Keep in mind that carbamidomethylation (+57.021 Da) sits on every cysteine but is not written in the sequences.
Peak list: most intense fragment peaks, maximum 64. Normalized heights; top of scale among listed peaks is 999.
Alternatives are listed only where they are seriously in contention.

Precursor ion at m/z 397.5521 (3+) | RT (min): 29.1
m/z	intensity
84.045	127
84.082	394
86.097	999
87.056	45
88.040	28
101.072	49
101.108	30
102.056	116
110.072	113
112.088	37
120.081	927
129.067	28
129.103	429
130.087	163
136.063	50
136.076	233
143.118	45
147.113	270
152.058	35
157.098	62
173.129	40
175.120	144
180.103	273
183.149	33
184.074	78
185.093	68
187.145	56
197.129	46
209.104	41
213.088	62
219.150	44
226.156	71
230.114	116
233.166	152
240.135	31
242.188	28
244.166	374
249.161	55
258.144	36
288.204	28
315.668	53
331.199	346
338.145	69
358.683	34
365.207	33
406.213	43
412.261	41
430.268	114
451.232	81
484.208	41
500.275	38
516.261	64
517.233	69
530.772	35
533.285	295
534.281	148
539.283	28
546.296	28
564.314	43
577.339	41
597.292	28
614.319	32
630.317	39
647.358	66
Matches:
1. IKEENFVSPK [high, 99%]
Formula: C54H87N13O17
Monoisotopic mass: 1189.6343 Da
Intensity explained: 63%
Bond coverage: 8 of 9
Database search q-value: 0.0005
Order not shown by the fragments: none
Ion assignments:
84.045	127	immonium E-H2O
84.082	394	immonium K-NH3
86.097	999	immonium L/I
87.056	45	immonium N
88.040	28	unassigned
101.072	49	unassigned
101.108	30	immonium K
102.056	116	immonium E
110.072	113	unassigned
112.088	37	unassigned
120.081	927	immonium F
129.067	28	unassigned
129.103	429	y1-H2O
130.087	163	y1-NH3
136.063	50	unassigned
136.076	233	unassigned
143.118	45	unassigned
147.113	270	y1
152.058	35	unassigned
157.098	62	y3-H2O²⁺
173.129	40	unassigned
175.120	144	unassigned
180.103	273	unassigned
183.149	33	unassigned
184.074	78	unassigned
185.093	68	internal-SP
187.145	56	unassigned
197.129	46	unassigned
209.104	41	unassigned
213.088	62	unassigned
219.150	44	unassigned
226.156	71	y2-H2O
230.114	116	unassigned
233.166	152	unassigned
240.135	31	internal-KE-H2O
242.188	28	b2
244.166	374	y2
249.161	55	unassigned
258.144	36	internal-KE
288.204	28	unassigned
315.668	53	unassigned
331.199	346	y3
338.145	69	unassigned
358.683	34	unassigned
365.207	33	unassigned
406.213	43	unassigned
412.261	41	y4-H2O
430.268	114	y4
451.232	81	unassigned
484.208	41	unassigned
500.275	38	b4
516.261	64	unassigned
517.233	69	unassigned
530.772	35	y9-NH3²⁺
533.285	295	unassigned
534.281	148	unassigned
539.283	28	y9²⁺
546.296	28	unassigned
564.314	43	unassigned
577.339	41	y5
597.292	28	b5-NH3
614.319	32	b5
630.317	39	unassigned
647.358	66	unassigned

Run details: Biological source: Homo sapiens. The study maps proteins released by human myeloid cells undergoing TNF-induced apoptosis or necroptosis using label-free proteomics in time-course experiments. These runs are total proteomes of cells treated with vehicle, a caspase inhibitor, or TNF plus a SMAC mimetic for 1 to 7 hours. Recorded for this sample: time: 1 h; method: label-free. Proteolysis: trypsin. The fragments were produced by HCD.